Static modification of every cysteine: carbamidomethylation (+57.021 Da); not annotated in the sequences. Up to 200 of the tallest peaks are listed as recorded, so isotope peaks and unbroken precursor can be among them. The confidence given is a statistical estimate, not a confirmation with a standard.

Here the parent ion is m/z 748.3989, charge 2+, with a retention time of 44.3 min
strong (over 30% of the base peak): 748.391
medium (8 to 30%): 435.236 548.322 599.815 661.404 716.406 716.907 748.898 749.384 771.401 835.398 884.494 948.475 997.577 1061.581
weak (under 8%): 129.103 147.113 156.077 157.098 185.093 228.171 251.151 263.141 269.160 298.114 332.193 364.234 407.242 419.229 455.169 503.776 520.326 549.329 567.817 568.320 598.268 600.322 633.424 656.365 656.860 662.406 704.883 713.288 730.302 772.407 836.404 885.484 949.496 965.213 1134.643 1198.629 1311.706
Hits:
1. SPIHLLPM(+15.99)TASGQK - 0.98
Calculated monoisotopic mass: 1494.7864 Da
Precursor error: -2.1 ppm
Matched intensity: 59%
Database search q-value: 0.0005
Protein: DNA, SC005 (AO090005000897, Q2URB2)
Species: Aspergillus oryzae
Termini: one end was not made by the enzyme
Peak identities:
129.103 y1-H2O
147.113 y1
157.098 a2
185.093 b2
251.151 internal IH
332.193 y3
364.234 internal IHL
407.242 a4
419.229 y4
435.236 b4
503.776 b9++
520.326 a5
548.322 b5
549.329 b5 13C
567.817 y11-CH4SO++
568.320 y11-CH4SO++ 13C
599.815 y11++
656.365 y12++
661.404 b6
662.406 b6 13C
704.883 y13++
716.406 precursor-CH4SO++
716.907 precursor-CH4SO++ 13C
771.401 y8-CH4SO
772.407 y8-CH4SO 13C
835.398 y8
836.404 y8 13C
948.475 y9
1061.581 y10
1198.629 y11
1311.706 y12

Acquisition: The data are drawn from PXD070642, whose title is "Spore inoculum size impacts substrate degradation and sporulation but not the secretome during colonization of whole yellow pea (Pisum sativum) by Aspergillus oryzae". Species listed for the study: Lathyrus oleraceus and Aspergillus oryzae RIB40. Conditions of this sample: material: aqueous extract of colonized pea; time: 7 days; medium: whole yellow pea (solid-state fermentation). The enzyme used for digestion was trypsin. The mass spectrometer used for acquisition was Orbitrap Exploris 480.